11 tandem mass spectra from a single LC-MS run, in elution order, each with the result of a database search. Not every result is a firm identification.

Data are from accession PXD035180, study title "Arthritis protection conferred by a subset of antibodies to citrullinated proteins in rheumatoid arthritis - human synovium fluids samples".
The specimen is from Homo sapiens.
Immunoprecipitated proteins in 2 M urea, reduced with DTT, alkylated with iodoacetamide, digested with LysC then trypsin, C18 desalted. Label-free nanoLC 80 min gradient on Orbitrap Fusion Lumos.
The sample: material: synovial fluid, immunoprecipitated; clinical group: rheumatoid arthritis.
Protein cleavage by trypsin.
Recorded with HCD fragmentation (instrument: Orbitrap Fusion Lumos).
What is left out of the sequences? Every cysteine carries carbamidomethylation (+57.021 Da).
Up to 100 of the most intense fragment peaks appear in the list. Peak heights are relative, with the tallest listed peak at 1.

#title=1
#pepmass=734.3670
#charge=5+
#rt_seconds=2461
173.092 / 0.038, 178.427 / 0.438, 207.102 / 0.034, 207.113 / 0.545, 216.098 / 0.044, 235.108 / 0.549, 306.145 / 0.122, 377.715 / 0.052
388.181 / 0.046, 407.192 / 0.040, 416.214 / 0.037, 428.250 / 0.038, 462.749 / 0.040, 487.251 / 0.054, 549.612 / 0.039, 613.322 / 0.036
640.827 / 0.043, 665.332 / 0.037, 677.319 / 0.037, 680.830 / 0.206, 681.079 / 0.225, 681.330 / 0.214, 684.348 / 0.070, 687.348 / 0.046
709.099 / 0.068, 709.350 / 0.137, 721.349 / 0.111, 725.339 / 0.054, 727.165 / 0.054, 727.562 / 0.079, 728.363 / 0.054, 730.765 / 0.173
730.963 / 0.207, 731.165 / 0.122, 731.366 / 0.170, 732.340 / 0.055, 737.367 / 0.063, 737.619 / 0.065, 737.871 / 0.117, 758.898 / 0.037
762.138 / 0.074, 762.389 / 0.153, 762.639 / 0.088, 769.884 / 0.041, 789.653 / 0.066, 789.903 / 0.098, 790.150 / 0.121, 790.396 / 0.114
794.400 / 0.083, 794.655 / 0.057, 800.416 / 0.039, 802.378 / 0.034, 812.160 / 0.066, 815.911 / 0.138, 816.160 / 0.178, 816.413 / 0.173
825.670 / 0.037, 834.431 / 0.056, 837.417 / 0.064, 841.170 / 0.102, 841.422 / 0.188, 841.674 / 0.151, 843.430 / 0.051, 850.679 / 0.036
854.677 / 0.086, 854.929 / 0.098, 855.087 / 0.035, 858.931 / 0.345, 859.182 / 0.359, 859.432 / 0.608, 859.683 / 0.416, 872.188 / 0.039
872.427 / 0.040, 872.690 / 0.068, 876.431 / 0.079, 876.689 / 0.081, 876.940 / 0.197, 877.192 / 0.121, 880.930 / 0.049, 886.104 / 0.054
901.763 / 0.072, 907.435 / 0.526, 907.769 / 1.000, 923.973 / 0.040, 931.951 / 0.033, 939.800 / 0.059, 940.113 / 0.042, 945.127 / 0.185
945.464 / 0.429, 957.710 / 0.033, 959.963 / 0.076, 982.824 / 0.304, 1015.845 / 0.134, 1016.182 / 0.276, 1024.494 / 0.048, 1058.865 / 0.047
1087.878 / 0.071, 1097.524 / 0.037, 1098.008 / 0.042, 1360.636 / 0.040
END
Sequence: YAATSQVLLPSKDVM(ox)QGTDEHVVCKVQHPNGNK selected as M+1
P(correct): 0.90
Calculated mass: 3665.7930 Da
What each peak is:
- 907.769: y24+++ isotope
- 235.108: b2
- 207.113: a2
- 907.435: y24+++
- 945.464: b18-NH3++
- 982.824: y26+++
- 1016.182: y27+++ isotope
- 730.963: precursor-NH3^5 isotope
- 945.127: y25+++
- 730.765: precursor-NH3^5
- 731.366: precursor-NH3^5 3rd isotope
- 1015.845: y27+++
- 731.165: precursor-NH3^5 2nd isotope
- 306.145: b3
- 721.349: b7
- 794.400: y7
- 876.431: y8-NH3
- 959.963: y17++
- 834.431: b8
- 880.930: y15++
- 388.181: internal ATSQ
- 687.348: y31^5
- 640.827: y11++
- 407.192: b4
- 1360.636: y24++
- 428.250: internal SQVL
- 416.214: internal TSQV
- 758.898: y13++

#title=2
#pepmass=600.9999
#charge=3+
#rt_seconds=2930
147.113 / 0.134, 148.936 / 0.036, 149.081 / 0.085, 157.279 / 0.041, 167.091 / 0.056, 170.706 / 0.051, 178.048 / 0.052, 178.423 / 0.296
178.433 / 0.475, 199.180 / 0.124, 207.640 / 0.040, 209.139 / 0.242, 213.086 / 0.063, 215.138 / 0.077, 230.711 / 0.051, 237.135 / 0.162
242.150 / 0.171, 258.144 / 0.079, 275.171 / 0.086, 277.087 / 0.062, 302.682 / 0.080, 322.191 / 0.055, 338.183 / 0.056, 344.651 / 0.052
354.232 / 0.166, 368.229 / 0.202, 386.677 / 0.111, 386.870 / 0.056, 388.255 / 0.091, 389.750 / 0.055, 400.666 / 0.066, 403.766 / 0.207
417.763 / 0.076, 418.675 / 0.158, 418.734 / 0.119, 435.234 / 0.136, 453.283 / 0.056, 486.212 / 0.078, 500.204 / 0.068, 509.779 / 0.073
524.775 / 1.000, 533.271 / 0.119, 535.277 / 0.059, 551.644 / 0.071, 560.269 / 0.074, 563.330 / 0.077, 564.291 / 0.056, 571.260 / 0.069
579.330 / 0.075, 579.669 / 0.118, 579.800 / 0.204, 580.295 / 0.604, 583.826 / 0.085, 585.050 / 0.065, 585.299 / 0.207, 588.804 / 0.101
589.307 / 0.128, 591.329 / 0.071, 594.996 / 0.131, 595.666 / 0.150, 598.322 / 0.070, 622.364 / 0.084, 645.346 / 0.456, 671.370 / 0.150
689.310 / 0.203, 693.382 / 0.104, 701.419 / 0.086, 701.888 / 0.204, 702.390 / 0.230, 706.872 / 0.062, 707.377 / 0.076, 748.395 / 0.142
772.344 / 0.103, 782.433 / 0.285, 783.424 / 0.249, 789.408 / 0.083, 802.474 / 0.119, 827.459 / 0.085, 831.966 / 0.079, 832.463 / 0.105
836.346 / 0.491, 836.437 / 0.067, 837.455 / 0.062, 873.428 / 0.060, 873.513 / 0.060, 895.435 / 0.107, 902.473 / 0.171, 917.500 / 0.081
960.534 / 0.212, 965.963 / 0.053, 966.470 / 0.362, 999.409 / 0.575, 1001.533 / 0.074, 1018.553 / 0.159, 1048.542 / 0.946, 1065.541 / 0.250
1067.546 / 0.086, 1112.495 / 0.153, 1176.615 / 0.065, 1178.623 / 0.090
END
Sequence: HVGSKLIVAM(ox)SSWLQK selected as M+1
P(correct): 0.98
Calculated mass: 1798.9764 Da
What each peak is:
- 966.470: y8
- 782.433: y14++
- 1065.541: y9
- 209.139: a2
- 702.390: y12-NH3++ isotope
- 701.888: y12-NH3++
- 368.229: b7++
- 902.473: y8-CH4SO
- 237.135: b2
- 748.395: y6
- 147.113: y1
- 594.996: precursor-NH3+++
- 533.271: y9++
- 579.669: precursor-CH4SO+++ isotope
- 895.435: y7
- 832.463: y15++ isotope
- 388.255: y3
- 1178.623: y10
- 275.171: y2
- 622.364: b6
- 302.682: b6-H2O++
- 831.966: y15++
- 258.144: y2-NH3
- 417.763: b8++
- 707.377: b13++ isotope
- 579.330: precursor-CH4SO+++
- 706.872: b13++
- 453.283: b9++

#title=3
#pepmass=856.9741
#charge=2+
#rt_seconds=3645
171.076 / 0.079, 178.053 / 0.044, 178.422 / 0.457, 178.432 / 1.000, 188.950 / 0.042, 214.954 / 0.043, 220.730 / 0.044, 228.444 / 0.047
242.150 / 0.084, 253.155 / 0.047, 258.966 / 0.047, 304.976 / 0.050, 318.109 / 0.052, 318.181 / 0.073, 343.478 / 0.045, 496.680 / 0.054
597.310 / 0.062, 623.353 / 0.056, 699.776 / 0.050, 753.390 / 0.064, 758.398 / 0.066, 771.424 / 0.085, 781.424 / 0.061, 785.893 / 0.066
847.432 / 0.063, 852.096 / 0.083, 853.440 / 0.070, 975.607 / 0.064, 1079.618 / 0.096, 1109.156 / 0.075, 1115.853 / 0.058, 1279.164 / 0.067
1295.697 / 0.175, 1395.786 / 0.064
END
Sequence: AVFVSEGKILTTGFSR selected as M+1
P(correct): 0.90
Calculated mass: 1710.9305 Da
What each peak is:
- 1295.697: y12
- 1079.618: y10
- 771.424: y14++
- 318.181: b3
- 781.424: y7

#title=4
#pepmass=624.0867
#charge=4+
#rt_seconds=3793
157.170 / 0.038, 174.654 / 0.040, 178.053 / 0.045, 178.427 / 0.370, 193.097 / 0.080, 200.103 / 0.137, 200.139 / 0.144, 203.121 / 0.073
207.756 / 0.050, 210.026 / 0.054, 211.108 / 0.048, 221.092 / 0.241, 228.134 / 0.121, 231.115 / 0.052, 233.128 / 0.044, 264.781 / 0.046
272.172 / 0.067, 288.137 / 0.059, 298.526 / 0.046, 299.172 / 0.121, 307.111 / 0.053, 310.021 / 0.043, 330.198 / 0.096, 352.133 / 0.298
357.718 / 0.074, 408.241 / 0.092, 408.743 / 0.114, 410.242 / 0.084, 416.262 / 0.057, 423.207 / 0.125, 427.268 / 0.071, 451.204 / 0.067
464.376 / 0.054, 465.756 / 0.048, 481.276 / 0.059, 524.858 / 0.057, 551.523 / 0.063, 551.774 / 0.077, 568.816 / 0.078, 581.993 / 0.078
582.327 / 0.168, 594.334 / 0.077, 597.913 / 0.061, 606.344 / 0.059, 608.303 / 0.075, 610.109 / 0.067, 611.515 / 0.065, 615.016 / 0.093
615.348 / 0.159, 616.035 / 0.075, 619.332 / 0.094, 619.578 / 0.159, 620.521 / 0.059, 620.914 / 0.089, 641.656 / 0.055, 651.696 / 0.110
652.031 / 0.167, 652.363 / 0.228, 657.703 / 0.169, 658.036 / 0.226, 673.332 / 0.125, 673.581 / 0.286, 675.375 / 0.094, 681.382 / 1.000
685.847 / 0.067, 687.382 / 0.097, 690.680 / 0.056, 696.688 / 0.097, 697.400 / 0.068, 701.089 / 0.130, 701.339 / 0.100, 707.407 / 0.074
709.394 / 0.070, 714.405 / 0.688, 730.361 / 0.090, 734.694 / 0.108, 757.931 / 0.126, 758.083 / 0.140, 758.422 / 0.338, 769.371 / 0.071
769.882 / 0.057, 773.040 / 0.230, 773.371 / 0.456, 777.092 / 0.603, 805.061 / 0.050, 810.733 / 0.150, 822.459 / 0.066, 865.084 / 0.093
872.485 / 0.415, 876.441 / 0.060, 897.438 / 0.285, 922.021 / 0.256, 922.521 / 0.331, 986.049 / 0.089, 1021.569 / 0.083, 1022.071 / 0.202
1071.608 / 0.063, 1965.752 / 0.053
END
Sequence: YGMVAQVTQTLKLEDTPKINSR selected as M+1
P(correct): 0.99
Calculated mass: 2491.3105 Da
What each peak is:
- 681.382: y18+++
- 714.405: y19+++
- 777.092: y21+++
- 872.485: y15++
- 758.422: y20+++ isotope
- 922.521: y16++ isotope
- 352.133: b3
- 922.021: y16++
- 221.092: b2
- 658.036: y17+++ isotope
- 1022.071: y18++ isotope
- 657.703: y17+++
- 582.327: y15+++ isotope
- 619.578: precursor-NH3++++
- 615.348: y16+++ isotope
- 758.083: y20+++
- 757.931: y13++
- 423.207: a4
- 299.172: internal VAQ
- 408.743: y7++ isotope
- 619.332: precursor-H2O++++
- 615.016: y16+++
- 408.241: y7++
- 986.049: y17++
- 1021.569: y18++
- 193.097: a2
- 581.993: y15+++
- 568.816: y20++++
- 707.407: y12++
- 357.718: y6++
- 697.400: y6-NH3
- 451.204: b4
- 288.137: internal GMV
- 465.756: y8++

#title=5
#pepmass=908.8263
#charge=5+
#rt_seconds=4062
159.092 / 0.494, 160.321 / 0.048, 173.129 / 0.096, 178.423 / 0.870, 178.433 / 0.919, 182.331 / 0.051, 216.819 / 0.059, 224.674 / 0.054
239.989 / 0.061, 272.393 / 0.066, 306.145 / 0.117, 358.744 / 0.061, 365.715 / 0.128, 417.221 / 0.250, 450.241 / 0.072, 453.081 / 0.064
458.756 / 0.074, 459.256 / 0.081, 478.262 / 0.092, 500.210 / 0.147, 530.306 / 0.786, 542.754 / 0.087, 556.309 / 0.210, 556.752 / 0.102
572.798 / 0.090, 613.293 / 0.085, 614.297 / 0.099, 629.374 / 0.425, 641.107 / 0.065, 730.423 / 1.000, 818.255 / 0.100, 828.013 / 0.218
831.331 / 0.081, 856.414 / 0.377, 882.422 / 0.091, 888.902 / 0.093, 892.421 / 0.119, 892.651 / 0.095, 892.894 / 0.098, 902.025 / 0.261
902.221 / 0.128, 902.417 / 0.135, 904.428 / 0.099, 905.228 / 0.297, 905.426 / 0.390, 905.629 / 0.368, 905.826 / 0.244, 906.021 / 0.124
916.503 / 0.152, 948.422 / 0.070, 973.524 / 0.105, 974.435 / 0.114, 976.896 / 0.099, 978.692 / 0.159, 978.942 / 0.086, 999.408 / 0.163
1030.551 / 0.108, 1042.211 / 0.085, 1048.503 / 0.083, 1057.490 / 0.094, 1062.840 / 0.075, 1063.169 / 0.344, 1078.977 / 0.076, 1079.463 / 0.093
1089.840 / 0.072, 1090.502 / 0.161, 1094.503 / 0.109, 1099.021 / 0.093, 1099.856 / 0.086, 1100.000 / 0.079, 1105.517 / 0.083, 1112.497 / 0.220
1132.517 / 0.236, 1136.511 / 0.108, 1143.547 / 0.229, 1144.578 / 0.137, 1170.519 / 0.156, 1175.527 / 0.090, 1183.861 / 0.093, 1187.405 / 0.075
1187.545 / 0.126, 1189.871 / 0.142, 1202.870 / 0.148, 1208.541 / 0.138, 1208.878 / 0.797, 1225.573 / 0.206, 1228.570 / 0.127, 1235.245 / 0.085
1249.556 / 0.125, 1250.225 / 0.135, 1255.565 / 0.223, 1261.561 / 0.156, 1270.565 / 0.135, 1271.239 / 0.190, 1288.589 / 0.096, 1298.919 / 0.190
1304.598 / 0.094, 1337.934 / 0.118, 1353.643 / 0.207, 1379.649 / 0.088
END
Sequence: KGGETSEM(ox)YLIQPDSSVKPYRVYCDMNTENGGWTVIQNR selected as M+1
P(correct): 0.85
Could also be: anything else (0.15)
Calculated mass: 4538.0941 Da
What each peak is:
- 730.423: y6
- 1208.878: b32+++ isotope
- 530.306: y4
- 159.092: immonium W
- 629.374: y5
- 905.426: precursor-NH3^5 isotope
- 905.629: precursor-NH3^5 2nd isotope
- 1063.169: y27+++ isotope
- 905.228: precursor-NH3^5
- 417.221: y3
- 905.826: precursor-NH3^5 3rd isotope
- 1132.517: b29+++
- 1112.497: b10
- 1353.643: b12
- 1225.573: b11
- 999.408: b9
- 1170.519: b30+++
- 916.503: y7
- 500.210: b9++
- 1208.541: b32+++
- 1144.578: y10
- 1270.565: b33+++
- 365.715: y6++
- 1030.551: y9
- 973.524: y8
- 556.752: b10++
- 478.262: y8-H2O++
- 572.798: y10++
- 613.293: b11++
- 1235.245: y31+++
- 1048.503: b10-CH4SO
- 1105.517: y28+++
- 459.256: y7++ isotope
- 1078.977: y18++
- 1062.840: y27+++
- 458.756: y7++
- 450.241: y7-NH3++

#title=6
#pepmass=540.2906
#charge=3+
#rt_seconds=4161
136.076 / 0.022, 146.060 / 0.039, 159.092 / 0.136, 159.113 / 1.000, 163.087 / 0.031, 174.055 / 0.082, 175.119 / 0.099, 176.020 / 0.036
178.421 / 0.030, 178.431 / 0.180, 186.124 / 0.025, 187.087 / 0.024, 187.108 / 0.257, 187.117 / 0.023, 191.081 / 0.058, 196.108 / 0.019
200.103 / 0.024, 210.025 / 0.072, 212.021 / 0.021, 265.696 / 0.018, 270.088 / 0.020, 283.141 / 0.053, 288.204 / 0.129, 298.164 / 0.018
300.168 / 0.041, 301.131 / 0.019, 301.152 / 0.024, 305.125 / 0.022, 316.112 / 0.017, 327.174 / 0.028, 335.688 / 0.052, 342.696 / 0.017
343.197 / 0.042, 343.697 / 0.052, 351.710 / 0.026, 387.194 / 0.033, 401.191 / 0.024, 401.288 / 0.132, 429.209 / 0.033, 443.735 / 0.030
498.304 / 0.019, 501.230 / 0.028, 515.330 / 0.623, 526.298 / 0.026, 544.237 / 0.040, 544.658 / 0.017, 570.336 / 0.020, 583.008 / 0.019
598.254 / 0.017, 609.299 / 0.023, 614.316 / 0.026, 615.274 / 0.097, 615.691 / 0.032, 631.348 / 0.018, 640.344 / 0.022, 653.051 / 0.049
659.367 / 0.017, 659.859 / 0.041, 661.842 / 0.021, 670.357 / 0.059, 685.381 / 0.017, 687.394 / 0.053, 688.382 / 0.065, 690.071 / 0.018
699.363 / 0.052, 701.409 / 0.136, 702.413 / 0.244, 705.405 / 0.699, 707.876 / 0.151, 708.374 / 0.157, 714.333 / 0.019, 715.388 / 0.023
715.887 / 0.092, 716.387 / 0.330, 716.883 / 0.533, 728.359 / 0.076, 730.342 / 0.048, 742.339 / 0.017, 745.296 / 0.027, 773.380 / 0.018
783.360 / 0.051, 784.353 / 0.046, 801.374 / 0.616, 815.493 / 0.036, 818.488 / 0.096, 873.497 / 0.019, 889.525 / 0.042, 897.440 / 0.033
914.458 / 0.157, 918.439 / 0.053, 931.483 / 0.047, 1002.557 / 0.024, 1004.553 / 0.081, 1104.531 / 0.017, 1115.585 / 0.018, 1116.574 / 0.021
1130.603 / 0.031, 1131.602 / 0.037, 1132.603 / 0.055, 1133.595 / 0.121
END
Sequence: SVNGKEDAIW(kyn)NLLR
P(correct): 0.90
Calculated mass: 1617.8475 Da
What each peak is:
- 159.113: a2
- 705.405: y5
- 515.330: y4
- 801.374: b8
- 716.883: y12++
- 187.108: b2
- 914.458: b9
- 708.374: y12-NH3++
- 707.876: y12-H2O++
- 159.092: immonium W
- 401.288: y3
- 288.204: y2
- 1133.595: y9
- 175.119: y1
- 818.488: y6
- 1004.553: y8
- 688.382: y5-NH3
- 283.141: b3-H2O
- 783.360: b8-H2O
- 730.342: b7
- 784.353: b8-NH3
- 889.525: y7
- 659.859: y11++
- 300.168: internal NGK
- 429.209: internal NGKE
- 897.440: b9-NH3
- 186.124: internal GK
- 301.152: b3
- 401.191: b8++
- 305.125: internal W(kyn)N
- 1116.574: y9-NH3
- 498.304: y4-NH3
- 631.348: y10++
- 1115.585: y9-H2O
- 773.380: a8
- 1104.531: b10
- 316.112: internal EDA

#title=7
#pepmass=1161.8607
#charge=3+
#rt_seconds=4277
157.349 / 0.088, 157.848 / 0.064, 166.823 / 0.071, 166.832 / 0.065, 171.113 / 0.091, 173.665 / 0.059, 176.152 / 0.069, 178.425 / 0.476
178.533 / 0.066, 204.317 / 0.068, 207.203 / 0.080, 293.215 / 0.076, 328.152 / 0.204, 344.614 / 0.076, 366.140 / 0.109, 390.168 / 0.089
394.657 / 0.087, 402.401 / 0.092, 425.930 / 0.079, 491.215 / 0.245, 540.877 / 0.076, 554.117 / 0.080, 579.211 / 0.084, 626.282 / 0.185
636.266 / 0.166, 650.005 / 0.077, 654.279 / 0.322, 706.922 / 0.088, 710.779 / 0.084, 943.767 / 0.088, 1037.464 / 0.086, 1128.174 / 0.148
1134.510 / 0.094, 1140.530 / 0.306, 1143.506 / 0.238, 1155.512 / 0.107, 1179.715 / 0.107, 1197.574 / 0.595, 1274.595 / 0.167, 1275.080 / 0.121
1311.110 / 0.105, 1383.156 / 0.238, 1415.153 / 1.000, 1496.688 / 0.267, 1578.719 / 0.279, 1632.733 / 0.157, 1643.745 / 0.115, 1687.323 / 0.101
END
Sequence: TPEYYPNAGLIM(ox)NYCRNPDPVAAPYCYTR selected as M+1
P(correct): 0.60
Could also be: anything else (0.40)
What each peak is:
- 1415.153: y24++
- 1197.574: y10
- 654.279: b5
- 1496.688: y25++
- 491.215: b4
- 1143.506: b19++
- 1383.156: y24-CH4SO++
- 328.152: b3
- 626.282: a5
- 636.266: b5-H2O
- 1643.745: b14
- 171.113: a2
- 390.168: internal PEY
- 1037.464: b17++

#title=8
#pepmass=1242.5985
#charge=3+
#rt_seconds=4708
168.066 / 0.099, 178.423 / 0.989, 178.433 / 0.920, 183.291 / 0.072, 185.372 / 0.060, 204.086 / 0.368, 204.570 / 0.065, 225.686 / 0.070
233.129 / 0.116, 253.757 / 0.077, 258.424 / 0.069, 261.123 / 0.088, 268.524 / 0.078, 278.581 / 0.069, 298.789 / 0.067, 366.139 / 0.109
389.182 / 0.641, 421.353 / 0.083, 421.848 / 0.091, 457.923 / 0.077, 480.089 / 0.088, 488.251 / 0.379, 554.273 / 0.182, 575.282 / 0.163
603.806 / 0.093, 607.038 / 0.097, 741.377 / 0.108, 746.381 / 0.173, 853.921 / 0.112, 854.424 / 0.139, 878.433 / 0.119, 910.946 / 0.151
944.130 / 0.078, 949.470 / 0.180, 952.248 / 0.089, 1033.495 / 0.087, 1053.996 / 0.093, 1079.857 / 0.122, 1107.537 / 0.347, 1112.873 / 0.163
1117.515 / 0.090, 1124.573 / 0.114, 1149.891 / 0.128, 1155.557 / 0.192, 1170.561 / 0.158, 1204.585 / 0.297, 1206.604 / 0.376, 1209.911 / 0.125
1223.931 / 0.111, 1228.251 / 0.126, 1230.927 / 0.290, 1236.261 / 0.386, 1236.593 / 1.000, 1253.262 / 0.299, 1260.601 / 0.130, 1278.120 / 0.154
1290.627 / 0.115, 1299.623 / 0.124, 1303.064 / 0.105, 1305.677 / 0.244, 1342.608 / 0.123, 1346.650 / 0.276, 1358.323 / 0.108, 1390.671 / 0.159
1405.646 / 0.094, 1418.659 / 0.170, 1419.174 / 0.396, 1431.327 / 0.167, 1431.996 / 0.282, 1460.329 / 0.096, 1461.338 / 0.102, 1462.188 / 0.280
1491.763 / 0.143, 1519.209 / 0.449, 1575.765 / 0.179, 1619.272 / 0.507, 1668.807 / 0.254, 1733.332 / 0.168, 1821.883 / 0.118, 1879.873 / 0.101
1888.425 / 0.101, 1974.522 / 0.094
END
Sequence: none found

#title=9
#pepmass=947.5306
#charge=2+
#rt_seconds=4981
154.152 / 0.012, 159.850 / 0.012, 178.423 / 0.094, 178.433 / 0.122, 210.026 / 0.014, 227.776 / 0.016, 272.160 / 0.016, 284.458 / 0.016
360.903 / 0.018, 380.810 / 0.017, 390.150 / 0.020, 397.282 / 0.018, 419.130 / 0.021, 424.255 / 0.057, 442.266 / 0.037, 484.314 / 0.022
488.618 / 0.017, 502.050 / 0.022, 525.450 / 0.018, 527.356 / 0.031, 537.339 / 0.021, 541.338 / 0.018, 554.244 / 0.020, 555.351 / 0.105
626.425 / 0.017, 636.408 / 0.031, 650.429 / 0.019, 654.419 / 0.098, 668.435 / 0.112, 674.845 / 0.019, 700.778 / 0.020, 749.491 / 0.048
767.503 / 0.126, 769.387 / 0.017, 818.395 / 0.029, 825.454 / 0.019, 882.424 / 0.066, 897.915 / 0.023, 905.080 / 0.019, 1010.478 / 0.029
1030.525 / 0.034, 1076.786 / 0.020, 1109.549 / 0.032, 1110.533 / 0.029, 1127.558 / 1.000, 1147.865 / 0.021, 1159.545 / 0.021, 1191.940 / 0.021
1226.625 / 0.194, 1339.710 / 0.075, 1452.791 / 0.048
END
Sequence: GIISALLVPPETEEAKQV
P(correct): 0.90
Calculated mass: 1893.0459 Da
What each peak is:
- 1127.558: y10
- 1226.625: y11
- 767.503: b8
- 668.435: b7
- 555.351: b6
- 1339.710: y12
- 424.255: b5-H2O
- 749.491: b8-H2O
- 1452.791: y13
- 442.266: b5
- 1109.549: y10-H2O
- 527.356: a6
- 1110.533: y10-NH3
- 537.339: b6-H2O
- 554.244: internal PPETE
- 650.429: b7-H2O
- 397.282: internal ALLV
- 272.160: internal ISA

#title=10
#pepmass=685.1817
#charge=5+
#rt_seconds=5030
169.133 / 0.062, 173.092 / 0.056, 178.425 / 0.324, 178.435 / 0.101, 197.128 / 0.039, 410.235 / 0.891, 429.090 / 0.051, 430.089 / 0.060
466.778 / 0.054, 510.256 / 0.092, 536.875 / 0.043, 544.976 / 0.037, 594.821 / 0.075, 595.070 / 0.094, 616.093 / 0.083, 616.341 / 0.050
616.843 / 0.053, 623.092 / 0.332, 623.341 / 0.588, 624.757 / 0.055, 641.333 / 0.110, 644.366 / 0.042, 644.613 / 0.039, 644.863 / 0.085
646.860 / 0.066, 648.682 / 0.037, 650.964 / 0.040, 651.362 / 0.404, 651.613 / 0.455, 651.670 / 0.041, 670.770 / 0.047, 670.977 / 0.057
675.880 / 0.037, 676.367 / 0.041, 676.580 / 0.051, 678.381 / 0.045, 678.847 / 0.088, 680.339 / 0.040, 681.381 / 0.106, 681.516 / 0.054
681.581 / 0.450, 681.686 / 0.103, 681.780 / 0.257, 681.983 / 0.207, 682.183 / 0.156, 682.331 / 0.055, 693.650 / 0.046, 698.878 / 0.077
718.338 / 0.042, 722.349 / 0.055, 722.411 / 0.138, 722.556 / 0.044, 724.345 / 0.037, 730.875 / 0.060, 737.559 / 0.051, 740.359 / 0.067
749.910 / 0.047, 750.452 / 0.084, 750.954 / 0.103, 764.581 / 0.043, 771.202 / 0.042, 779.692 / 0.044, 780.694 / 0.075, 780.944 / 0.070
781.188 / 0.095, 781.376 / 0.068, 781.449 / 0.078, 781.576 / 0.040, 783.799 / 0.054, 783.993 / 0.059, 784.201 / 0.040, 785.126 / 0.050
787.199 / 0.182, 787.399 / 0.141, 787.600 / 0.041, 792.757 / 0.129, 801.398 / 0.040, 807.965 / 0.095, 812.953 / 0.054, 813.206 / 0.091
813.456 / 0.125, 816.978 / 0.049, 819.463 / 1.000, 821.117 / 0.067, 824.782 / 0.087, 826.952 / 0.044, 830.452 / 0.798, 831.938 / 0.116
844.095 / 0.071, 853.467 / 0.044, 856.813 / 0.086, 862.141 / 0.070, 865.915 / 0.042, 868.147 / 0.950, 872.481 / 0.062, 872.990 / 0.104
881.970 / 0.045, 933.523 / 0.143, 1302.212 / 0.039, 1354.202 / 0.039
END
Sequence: ATEHLSTLSEKAKPALEDLRQGLLPVLESFK selected as M+1
P(correct): 0.90
Calculated mass: 3419.8664 Da
What each peak is:
- 819.463: y7
- 868.147: b24+++
- 410.235: y7++
- 830.452: b23+++
- 623.341: y5
- 681.581: precursor-NH3^5
- 681.780: precursor-NH3^5 isotope
- 681.983: precursor-NH3^5 2nd isotope
- 682.183: precursor-NH3^5 3rd isotope
- 933.523: b26+++
- 722.411: y6
- 792.757: b22+++
- 641.333: b18+++
- 681.381: precursor-H2O^5
- 750.954: y13++ isotope
- 807.965: y14++
- 510.256: y4
- 856.813: y23+++
- 750.452: y13++
- 698.878: b13++
- 740.359: b7
- 872.481: y15++
- 169.133: internal PV-CO
- 670.977: y30^5 isotope
- 173.092: b2
- 624.757: y28^5
- 722.349: b7-H2O
- 466.778: y8++
- 670.770: y30^5
- 197.128: internal PV

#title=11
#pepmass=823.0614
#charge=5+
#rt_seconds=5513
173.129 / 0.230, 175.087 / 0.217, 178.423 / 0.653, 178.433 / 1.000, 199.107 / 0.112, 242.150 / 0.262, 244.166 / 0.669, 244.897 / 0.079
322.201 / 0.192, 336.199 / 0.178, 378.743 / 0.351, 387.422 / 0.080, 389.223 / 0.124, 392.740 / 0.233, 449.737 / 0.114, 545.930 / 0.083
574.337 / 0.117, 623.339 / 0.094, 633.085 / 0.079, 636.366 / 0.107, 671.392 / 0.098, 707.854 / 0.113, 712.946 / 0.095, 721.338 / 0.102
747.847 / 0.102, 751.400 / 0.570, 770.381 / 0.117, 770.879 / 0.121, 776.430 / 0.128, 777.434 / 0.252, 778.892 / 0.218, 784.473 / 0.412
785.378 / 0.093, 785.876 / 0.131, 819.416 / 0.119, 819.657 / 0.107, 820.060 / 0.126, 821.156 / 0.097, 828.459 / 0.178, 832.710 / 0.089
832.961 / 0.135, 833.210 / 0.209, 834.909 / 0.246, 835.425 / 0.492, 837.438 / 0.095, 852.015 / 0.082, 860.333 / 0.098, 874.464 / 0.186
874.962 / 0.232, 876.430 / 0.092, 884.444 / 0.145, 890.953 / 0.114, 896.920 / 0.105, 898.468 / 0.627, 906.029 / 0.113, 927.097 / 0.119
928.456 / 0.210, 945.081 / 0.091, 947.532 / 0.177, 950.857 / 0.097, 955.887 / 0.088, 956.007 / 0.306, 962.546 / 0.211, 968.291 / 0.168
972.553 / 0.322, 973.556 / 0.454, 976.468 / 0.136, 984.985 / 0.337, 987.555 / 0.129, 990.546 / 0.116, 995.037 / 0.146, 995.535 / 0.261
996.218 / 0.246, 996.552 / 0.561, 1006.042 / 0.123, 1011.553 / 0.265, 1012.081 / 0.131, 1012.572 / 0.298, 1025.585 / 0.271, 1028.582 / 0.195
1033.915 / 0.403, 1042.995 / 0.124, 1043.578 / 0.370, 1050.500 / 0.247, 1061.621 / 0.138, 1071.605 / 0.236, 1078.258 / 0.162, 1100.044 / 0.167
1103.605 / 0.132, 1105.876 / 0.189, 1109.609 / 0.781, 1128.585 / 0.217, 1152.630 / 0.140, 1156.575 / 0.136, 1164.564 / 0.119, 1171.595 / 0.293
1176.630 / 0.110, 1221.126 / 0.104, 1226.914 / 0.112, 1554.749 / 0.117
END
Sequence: LQKGFPLPTPARVQLYNVVLQPHQNFLLFGADVVYK selected as M+1
P(correct): 0.90
Calculated mass: 4109.2619 Da
What each peak is:
- 1109.609: y29+++
- 898.468: y8
- 751.400: y7
- 996.552: b26+++ isotope
- 784.473: b7
- 1033.915: b27+++
- 1043.578: y27+++
- 1011.553: y9
- 242.150: b2
- 995.535: y17++ isotope
- 996.218: b26+++
- 1071.605: b28+++
- 392.740: b7++
- 874.962: y15++ isotope
- 962.546: b17++
- 874.464: y15++
- 336.199: b6++
- 995.037: y17++
- 1061.621: b19++
- 1012.081: b18++
- 987.555: y25+++
- 574.337: b5
- 449.737: y8++
- 671.392: b6
- 623.339: y5